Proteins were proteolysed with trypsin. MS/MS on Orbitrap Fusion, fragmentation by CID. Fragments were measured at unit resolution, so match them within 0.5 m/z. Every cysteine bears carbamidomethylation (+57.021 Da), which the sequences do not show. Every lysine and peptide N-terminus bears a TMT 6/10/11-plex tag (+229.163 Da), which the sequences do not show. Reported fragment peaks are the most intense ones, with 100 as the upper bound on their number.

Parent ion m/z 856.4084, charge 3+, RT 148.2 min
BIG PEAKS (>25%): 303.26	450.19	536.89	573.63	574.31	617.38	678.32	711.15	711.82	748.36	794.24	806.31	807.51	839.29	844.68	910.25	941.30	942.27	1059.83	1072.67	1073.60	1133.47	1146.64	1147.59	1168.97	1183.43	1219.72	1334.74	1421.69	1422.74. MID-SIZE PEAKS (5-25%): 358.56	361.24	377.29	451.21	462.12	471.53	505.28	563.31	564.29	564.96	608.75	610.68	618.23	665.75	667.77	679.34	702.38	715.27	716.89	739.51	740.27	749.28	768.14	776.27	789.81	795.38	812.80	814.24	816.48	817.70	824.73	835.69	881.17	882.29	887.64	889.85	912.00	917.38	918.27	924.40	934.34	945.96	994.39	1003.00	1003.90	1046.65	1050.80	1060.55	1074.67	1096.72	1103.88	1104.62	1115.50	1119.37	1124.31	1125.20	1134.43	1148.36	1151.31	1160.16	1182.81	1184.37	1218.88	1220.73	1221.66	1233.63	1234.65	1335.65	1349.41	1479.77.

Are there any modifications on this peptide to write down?
No, none.

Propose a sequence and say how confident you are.
FQTSTFMFDSPDQGADLFAGR, very high, 99%

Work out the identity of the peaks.
303.26 is y3 | 377.29 is b1 | 450.19 is y4 | 451.21 is y4 isotope | 505.28 is b2 | 563.31 is y5 | 573.63 is y11++ | 617.38 is y12++ | 678.32 is y6 | 679.34 is y6 isotope | 711.82 is b10++ | 748.36 is y14++ | 806.31 is y8 | 814.24 is y15++ | 887.64 is y16++ | 910.25 is b14++ | 934.34 is y9 | 941.30 is b6 | 942.27 is b6 isotope | 1003.00 is b16++ | 1059.83 is b17++ | 1072.67 is b7 | 1073.60 is b7 isotope | 1133.47 is b18++ | 1146.64 is y11 | 1147.59 is y11 isotope | 1219.72 is b8 | 1220.73 is b8 isotope | 1233.63 is y12 | 1234.65 is y12 isotope | 1334.74 is b9 | 1335.65 is b9 isotope | 1421.69 is b10

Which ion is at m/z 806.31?
The peak at m/z 806.31 is the ion y8, which here means the last 8 residues (GADLFAGR), charge 1+.

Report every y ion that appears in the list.
y3, y4, y5, y6, y8, y9, y11, y12, y14, y15 and y16.